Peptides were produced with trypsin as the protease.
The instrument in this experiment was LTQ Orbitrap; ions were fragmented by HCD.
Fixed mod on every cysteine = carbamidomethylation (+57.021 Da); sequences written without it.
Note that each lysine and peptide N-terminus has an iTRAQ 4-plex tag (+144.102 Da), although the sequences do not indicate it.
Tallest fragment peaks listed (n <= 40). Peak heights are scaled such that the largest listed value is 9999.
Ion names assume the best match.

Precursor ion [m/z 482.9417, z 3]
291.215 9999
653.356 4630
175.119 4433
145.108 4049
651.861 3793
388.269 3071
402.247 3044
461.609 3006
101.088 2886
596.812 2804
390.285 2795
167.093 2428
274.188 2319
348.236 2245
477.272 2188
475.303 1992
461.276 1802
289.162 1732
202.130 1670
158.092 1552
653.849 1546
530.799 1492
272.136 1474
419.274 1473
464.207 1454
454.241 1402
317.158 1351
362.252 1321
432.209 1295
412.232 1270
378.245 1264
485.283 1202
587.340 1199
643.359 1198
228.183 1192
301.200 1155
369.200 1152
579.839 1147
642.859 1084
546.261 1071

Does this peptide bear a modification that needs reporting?
No, there is none to report.

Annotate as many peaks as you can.
  145.108 intact tag
  158.092 y1-NH3
  175.119 y1
  272.136 y2-NH3
  289.162 y2
  378.245 b4-NH3 2+
  477.272 precursor-NH3 3+
  530.799 y7 2+
  546.261 y4
  579.839 b7 2+
  587.340 y8 2+

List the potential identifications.
EILKEQENR
Certainty: 99%

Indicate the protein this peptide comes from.
Parkinson disease protein 7 (PARK7, Q99497), residues 90 to 98.

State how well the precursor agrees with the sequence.
The error is -3.4 ppm, given a calculated m/z of 482.9433.

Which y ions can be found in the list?
y1, y2, y4, y7 and y8.